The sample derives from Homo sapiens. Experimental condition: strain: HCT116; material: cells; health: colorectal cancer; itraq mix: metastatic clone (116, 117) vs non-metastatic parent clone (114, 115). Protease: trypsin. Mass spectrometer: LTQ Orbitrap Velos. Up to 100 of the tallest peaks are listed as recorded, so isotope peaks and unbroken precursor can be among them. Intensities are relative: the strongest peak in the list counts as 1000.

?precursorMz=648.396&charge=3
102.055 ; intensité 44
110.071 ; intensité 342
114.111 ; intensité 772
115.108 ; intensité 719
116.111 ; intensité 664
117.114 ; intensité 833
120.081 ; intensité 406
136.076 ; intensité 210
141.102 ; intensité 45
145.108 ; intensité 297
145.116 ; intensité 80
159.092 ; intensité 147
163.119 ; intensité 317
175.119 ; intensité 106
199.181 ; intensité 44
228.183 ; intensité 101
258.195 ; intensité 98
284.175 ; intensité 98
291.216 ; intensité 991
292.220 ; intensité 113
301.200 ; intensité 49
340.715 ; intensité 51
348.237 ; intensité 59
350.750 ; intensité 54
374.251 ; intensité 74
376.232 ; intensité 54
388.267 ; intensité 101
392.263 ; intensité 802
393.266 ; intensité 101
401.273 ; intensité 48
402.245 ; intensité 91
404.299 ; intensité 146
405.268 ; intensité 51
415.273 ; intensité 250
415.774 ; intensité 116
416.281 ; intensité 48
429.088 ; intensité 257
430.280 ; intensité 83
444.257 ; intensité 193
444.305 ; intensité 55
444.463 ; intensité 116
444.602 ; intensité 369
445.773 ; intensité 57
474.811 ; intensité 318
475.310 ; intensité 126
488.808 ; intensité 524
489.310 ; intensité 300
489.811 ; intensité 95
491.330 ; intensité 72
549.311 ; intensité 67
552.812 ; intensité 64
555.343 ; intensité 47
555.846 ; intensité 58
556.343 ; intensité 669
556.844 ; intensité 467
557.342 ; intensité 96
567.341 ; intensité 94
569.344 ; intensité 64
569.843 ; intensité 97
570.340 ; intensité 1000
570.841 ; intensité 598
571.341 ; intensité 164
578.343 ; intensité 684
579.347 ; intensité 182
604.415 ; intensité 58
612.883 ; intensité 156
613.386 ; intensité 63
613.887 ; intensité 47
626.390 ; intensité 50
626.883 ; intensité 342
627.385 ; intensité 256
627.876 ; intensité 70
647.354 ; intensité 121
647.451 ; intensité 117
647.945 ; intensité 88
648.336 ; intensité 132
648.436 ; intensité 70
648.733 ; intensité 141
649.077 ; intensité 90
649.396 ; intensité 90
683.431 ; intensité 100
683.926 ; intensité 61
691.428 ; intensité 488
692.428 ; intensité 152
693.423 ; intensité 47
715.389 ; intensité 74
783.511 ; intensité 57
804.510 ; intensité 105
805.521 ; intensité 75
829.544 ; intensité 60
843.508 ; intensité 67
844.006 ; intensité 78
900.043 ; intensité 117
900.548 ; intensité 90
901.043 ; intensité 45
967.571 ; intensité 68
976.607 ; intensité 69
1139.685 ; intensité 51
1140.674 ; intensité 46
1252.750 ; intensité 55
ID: (+144.10)-LGLK(+144.10)EFYILWTK(+144.10) [near certain, 99%]
Modifications: an iTRAQ 4-plex tag on the N-terminus, an iTRAQ 4-plex tag on K4 and an iTRAQ 4-plex tag on K12
Calculated mass: 1942.1657 Da
Explained intensity: 66%
Backbone bonds with an ion: 9 of 11
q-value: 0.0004
Protein: Calpain-2 catalytic subunit (CAPN2, P17655)
Protein's organism: Homo sapiens
Precursor neutral mass: 1942.166 Da
Order not fixed by the main ion series: G2-K4
Peak labels: 102.055 [E immonium] | 114.111 [tag reporter] | 115.108 [tag reporter] | 116.111 [tag reporter] | 117.114 [tag reporter] | 120.081 [F immonium] | 136.076 [Y immonium] | 145.108 [whole tag] | 159.092 [W immonium] | 258.195 [b1] | 291.216 [y1] | 292.220 [y1 iso1] | 350.750 [b4++] | 374.251 [y2-H2O] | 392.263 [y2] | 393.266 [y2 iso1] | 402.245 [internal K(+144.10)E] | 415.273 [b5++] | 415.774 [b5++ iso1] | 416.281 [b5++ iso2] | 488.808 [b6++] | 489.310 [b6++ iso1] | 489.811 [b6++ iso2] | 549.311 [y7-NH3++] | 570.340 [b7++] | 570.841 [b7++ iso1] | 571.341 [b7++ iso2] | 578.343 [y3] | 579.347 [y3 iso1] | 626.883 [b8++] | 627.385 [b8++ iso1] | 627.876 [b8++ iso2] | 683.431 [b9++] | 683.926 [b9++ iso1] | 691.428 [y4] | 692.428 [y4 iso1] | 693.423 [y4 iso2] | 804.510 [y5] | 805.521 [y5 iso1] | 829.544 [b5] | 843.508 [y11++] | 844.006 [y11++ iso1] | 967.571 [y6] | 976.607 [b6] | 1139.685 [b7] | 1140.674 [b7 iso1] | 1252.750 [b8]